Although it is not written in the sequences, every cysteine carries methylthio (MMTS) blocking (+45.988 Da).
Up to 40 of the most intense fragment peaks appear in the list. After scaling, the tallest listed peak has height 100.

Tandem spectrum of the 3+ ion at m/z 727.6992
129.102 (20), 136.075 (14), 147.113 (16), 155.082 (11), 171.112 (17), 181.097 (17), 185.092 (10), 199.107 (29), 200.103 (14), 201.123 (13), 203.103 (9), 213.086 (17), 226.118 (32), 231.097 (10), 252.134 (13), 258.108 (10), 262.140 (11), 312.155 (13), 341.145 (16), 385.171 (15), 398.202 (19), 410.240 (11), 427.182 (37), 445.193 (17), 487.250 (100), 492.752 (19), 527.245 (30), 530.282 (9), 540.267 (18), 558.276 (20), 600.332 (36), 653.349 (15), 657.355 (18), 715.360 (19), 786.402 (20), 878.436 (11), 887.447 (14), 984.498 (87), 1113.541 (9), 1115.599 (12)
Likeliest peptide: ETVDILPTAQEPTADLPQDK (99%)
Modified residues: none
Chemical formula: C94H153N23O36
Precursor error: -4.2 ppm
Explained intensity: 88%
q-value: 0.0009
Measured neutral mass: 2180.076 Da
Order not shown by the fragments: E1-T2, V3-D4, L6-Q10, P17-Q18
Peak annotations:
m/z 147.113: y1+
m/z 262.140: y2+
m/z 487.250: y4+
m/z 600.332: y5+
m/z 715.360: y6+
m/z 786.402: y7+
m/z 887.447: y8+
m/z 984.498: y9+
m/z 492.752: y9++
m/z 1113.541: y10+
m/z 231.097: b2+
m/z 445.193: b4+
m/z 558.276: b5+
m/z 129.102: y1-H2O+
m/z 213.086: b2-H2O+
m/z 312.155: b3-H2O+
m/z 427.182: b4-H2O+
m/z 540.267: b5-H2O+
m/z 653.349: b6-H2O+
m/z 203.103: a2+
m/z 530.282: a5+
m/z 171.112: internal PT-CO
m/z 181.097: internal PT-H2O
m/z 199.107: internal PT
m/z 200.103: internal AQ
m/z 201.123: internal TV
m/z 226.118: internal PQ
m/z 258.108: internal QE
m/z 341.145: internal PQD
m/z 385.171: internal PTAD
m/z 398.202: internal PTAQ
m/z 527.245: internal PTAQE

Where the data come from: The sample was prepared from Marchantia polymorpha. Protease used: trypsin. Mass spectrometer: Orbitrap Exploris 480. Fragmentation method: HCD.